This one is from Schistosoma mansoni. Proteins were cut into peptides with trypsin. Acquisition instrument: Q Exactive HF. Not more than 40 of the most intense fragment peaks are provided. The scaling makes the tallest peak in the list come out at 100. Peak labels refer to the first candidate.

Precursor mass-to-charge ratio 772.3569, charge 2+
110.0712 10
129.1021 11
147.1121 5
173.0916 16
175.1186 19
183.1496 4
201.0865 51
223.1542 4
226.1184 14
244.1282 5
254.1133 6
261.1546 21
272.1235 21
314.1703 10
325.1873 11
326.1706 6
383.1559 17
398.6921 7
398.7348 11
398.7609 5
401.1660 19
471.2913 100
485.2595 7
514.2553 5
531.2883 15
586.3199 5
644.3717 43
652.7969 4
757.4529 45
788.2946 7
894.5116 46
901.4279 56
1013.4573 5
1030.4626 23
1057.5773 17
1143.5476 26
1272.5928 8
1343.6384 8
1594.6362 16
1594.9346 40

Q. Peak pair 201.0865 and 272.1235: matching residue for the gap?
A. The residue mass of alanine (A) is 71.0371, which matches the gap of 71.0370.

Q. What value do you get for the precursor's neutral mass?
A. Neutral mass = 2 × (m/z − 1.00728) = 1542.699 Da.

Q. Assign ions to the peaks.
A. 129.1021 = y1-H2O, 147.1121 = y1, 173.0916 = a2, 201.0865 = b2, 244.1282 = a3, 254.1133 = b3-H2O, 261.1546 = y2, 272.1235 = b3, 314.1703 = int AEI, 325.1873 = int PLN, 326.1706 = int DPL, 383.1559 = b4-H2O, 401.1660 = b4, 471.2913 = y4, 514.2553 = b5, 586.3199 = y5, 901.4279 = y8, 1030.4626 = y9, 1143.5476 = y10, 1272.5928 = y11, 1343.6384 = y12

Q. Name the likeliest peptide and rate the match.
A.
1. EAAEIEGEEDPLNK	near certain

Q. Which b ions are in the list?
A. b2, b3, b4 and b5.

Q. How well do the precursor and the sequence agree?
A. Error -3.7 ppm vs. calculated m/z 772.3597.